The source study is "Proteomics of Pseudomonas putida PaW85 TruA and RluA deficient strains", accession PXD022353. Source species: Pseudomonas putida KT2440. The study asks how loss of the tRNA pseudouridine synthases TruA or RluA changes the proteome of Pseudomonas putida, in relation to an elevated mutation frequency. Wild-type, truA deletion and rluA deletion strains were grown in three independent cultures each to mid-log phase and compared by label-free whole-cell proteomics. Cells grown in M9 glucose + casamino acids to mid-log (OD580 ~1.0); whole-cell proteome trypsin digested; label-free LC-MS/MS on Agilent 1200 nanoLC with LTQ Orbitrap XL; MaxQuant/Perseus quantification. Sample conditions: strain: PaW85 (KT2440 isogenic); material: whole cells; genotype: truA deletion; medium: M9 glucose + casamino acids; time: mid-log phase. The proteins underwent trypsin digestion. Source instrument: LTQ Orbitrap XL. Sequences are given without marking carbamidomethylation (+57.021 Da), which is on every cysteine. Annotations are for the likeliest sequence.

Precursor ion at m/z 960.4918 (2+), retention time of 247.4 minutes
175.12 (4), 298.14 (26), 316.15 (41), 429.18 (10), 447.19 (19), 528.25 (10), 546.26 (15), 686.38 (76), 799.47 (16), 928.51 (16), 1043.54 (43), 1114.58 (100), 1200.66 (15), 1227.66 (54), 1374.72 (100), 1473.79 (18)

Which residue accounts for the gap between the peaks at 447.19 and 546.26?
The gap is 99.07, which matches valine (V), residue mass 99.07.

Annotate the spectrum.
{"175.12": "y1 +R", "686.38": "y6", "799.47": "y7 +L", "928.51": "y8 +E", "1043.54": "y9 +D", "1114.58": "y10 +A", "1227.66": "y11 +I", "1374.72": "y12 +F", "1473.79": "y13 +V", "316.15": "b3 +ESV", "447.19": "b4 +M", "546.26": "b5 +V", "298.14": "b3-H2O", "429.18": "b4-H2O", "528.25": "b5-H2O"}

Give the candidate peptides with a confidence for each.
  ESVMVFIADELPEATIR	0.99